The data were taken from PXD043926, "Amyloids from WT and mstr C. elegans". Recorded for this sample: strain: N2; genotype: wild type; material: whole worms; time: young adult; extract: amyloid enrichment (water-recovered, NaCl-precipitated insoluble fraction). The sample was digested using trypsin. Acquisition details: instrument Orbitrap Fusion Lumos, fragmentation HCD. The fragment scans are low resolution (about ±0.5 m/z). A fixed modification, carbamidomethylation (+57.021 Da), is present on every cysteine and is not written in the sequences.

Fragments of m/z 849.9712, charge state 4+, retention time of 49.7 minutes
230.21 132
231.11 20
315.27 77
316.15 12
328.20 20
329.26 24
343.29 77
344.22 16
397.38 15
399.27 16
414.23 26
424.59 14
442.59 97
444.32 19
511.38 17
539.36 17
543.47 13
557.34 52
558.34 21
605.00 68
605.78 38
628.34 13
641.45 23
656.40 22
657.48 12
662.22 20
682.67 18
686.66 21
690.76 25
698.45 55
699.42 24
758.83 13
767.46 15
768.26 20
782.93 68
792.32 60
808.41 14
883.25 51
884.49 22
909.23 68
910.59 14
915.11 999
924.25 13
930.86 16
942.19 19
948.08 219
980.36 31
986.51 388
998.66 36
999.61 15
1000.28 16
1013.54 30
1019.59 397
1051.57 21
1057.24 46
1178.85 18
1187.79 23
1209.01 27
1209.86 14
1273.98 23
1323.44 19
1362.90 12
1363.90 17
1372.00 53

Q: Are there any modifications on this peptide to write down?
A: No, there is none to report.

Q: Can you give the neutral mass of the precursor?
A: 3395.856 Da, i.e. (m/z − 1.00728) × 4.

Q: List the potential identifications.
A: {"TGAIVDVPVGDGLLGRVVDALGNPIDGKGPIANAR": 0.99}

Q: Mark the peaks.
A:
| m/z | ion |
|---|---|
| 641.45 | y6 |
| 698.45 | y7 |
| 442.59 | y9^2 |
| 998.66 | y10 |
| 605.00 | y12^2 |
| 230.21 | b3 |
| 557.34 | b6 |
| 656.40 | b7 |
| 315.27 | a4 |
| 558.34 | b6 iso1 |
| 657.48 | b7 iso1 |
| 699.42 | y7 iso1 |
| 999.61 | y10 iso1 |

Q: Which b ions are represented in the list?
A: b3, b6 and b7.

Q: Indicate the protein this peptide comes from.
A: ATP synthase subunit alpha, mitochondrial (atp-1, Q9XXK1), residues 119 to 153.

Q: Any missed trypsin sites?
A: 2 skipped, after R16 and K28.